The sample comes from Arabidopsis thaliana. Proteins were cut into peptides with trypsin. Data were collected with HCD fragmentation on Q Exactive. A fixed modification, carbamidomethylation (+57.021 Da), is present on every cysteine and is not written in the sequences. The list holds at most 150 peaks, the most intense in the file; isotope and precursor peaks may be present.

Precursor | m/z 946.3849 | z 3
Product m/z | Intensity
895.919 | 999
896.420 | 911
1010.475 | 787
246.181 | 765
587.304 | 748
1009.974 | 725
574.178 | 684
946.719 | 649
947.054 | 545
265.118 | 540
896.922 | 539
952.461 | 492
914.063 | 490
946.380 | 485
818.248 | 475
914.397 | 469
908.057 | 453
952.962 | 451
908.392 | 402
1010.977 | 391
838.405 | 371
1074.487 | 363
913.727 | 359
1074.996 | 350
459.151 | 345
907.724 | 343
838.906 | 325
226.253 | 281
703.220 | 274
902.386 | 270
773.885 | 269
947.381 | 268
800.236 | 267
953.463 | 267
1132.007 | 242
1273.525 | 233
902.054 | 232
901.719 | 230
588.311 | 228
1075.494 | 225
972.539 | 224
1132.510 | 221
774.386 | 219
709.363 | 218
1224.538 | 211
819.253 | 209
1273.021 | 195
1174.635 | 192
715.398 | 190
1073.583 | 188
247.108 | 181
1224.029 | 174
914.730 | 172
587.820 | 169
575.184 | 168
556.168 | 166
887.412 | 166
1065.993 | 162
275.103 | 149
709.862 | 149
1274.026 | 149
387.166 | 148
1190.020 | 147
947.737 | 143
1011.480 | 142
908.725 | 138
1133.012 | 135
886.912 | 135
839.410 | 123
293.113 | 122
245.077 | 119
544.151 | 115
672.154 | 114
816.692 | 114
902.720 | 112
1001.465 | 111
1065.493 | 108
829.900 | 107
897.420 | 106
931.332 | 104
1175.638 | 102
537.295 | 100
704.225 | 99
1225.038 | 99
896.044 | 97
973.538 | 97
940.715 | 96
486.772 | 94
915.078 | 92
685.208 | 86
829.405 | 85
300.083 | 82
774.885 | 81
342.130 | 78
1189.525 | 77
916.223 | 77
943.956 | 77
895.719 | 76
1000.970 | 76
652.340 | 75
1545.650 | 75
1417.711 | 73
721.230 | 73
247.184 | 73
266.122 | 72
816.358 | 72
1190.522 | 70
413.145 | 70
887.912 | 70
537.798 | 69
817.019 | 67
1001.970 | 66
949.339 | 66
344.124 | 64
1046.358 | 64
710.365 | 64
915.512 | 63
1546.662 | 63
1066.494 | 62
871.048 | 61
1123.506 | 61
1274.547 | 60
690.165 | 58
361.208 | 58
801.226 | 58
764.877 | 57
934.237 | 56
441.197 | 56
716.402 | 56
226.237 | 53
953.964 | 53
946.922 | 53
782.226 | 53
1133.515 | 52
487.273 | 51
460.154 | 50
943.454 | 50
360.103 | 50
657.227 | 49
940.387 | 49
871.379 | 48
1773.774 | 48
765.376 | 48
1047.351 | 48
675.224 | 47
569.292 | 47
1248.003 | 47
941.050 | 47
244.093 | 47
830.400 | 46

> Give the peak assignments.
246.181 (y2 +VK); 361.208 (y3 +D); 587.304 (y5 +PE); 715.398 (y6 +K); 915.512 (y8 +SL); 972.539 (y9 +G); 486.772 (y9²⁺); 1073.583 (y10 +T); 537.295 (y10²⁺); 1174.635 (y11 +T); 587.820 (y11²⁺); 652.340 (y12²⁺ +E); 1417.711 (y13 +N); 709.363 (y13²⁺); 773.885 (y14²⁺ +E); 838.405 (y15²⁺ +E); 895.919 (y16²⁺ +D); 952.461 (y17²⁺ +L); 1009.974 (y18²⁺ +D); 1074.487 (y19²⁺ +E); 1132.007 (y20²⁺ +D); 1189.525 (y21²⁺ +D); 1273.021 (y22²⁺ +S(ph)); 293.113 (b2 +EY); 690.165 (b5 +S(ph)DD); 934.237 (b7 +ED); 569.292 (y5-H2O); 764.877 (y14-H2O²⁺); 829.405 (y15-H2O²⁺); 886.912 (y16-H2O²⁺); 887.412 (y16-NH3²⁺); 943.454 (y17-H2O²⁺); 1000.970 (y18-H2O²⁺); 1001.465 (y18-NH3²⁺); 1065.493 (y19-H2O²⁺); 1123.506 (y20-NH3²⁺); 1224.029 (y22-H3PO4²⁺); 275.103 (b2-H2O); 672.154 (b5-H2O); 721.230 (b6-H3PO4); 916.223 (b7-H2O); 949.339 (b8-H3PO4); 265.118 (a2); 913.727 (parent-H3PO4³⁺); 940.387 (parent-H2O³⁺); 940.715 (parent-NH3³⁺); 946.380 (parent³⁺); 244.093 (int EN); 245.077 (int DE); 342.130 (int PED); 360.103 (int DDE); 441.197 (int PEDV); 247.184 (y2 M+1); 266.122 (a2 M+1); 487.273 (y9²⁺ M+1); 537.798 (y10²⁺ M+1); 588.311 (y5 M+1); 709.862 (y13²⁺ M+1); 710.365 (y13²⁺ M+2); 716.402 (y6 M+1); 765.376 (y14-H2O²⁺ M+1); 774.386 (y14²⁺ M+1); 774.885 (y14²⁺ M+2); 829.900 (y15-H2O²⁺ M+1); 830.400 (y15-H2O²⁺ M+2); 838.906 (y15²⁺ M+1); 839.410 (y15²⁺ M+2); 887.912 (y16-NH3²⁺ M+1); 896.420 (y16²⁺ M+1); 896.922 (y16²⁺ M+2); 897.420 (y16²⁺ M+3); 914.063 (parent-H3PO4³⁺ M+1); 914.397 (parent-H3PO4³⁺ M+2); 914.730 (parent-H3PO4³⁺ M+3); 941.050 (parent-NH3³⁺ M+1); 943.956 (y17-H2O²⁺ M+1); 946.719 (parent³⁺ M+1); 947.054 (parent³⁺ M+2); 947.381 (parent³⁺ M+3); 952.962 (y17²⁺ M+1); 953.463 (y17²⁺ M+2); 953.964 (y17²⁺ M+3); 973.538 (y9 M+1); 1001.970 (y18-NH3²⁺ M+1); 1010.475 (y18²⁺ M+1); 1010.977 (y18²⁺ M+2); 1011.480 (y18²⁺ M+3); 1065.993 (y19-H2O²⁺ M+1); 1066.494 (y19-H2O²⁺ M+2); 1074.996 (y19²⁺ M+1); 1075.494 (y19²⁺ M+2); 1132.510 (y20²⁺ M+1); 1133.012 (y20²⁺ M+2); 1133.515 (y20²⁺ M+3); 1175.638 (y11 M+1); 1190.020 (y21²⁺ M+1); 1190.522 (y21²⁺ M+2); 1224.538 (y22-H3PO4²⁺ M+1); 1225.038 (y22-H3PO4²⁺ M+2); 1273.525 (y22²⁺ M+1); 1274.026 (y22²⁺ M+2)

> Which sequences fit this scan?
EYS(ph)DDEDLDEENETTGSLKPEDVK (very strong, 99%)

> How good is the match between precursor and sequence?
The calculated m/z comes out at 946.3851, for an error of -0.2 ppm.

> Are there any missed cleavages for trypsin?
No, none.

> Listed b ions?
b2, b5 and b7.